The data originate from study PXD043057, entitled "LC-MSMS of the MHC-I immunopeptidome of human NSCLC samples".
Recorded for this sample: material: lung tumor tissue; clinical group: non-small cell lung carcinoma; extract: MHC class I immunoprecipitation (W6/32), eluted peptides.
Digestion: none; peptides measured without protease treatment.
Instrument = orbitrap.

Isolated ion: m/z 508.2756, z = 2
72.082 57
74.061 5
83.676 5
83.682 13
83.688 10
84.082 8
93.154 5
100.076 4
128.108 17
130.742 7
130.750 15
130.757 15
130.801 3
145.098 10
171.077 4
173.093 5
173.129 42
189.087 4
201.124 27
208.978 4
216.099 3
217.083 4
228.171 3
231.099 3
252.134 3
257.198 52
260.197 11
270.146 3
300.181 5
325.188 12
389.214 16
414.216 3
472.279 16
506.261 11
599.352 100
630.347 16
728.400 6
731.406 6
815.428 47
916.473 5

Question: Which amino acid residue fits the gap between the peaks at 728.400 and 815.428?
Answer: The residue matching the gap of 87.028 is serine (S), residue mass 87.032.

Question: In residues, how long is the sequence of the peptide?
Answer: Residues: 10.

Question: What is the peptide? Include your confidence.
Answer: VTSEPLNAGK
P(correct): 0.99

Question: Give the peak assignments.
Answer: y(6) 599.352; imm(V) 72.082; y(8) 815.428; a(2) 173.129; b(2) 201.124; y(4) 389.214; PLN internal 325.188; imm(K-NH3) 84.082; y(7) 728.400; y(6)++ 300.181; imm(T) 74.061; y(9) 916.473; TS internal 189.087; SE internal 217.083; TS-H2O internal 171.077; b(3)-H2O 270.146

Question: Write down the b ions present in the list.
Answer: b2.

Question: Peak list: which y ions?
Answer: y4, y6, y7, y8 and y9.

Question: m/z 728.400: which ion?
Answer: m/z: 728.400 | Ion: y(7) | Description: the last 7 residues (EPLNAGK), charge 1+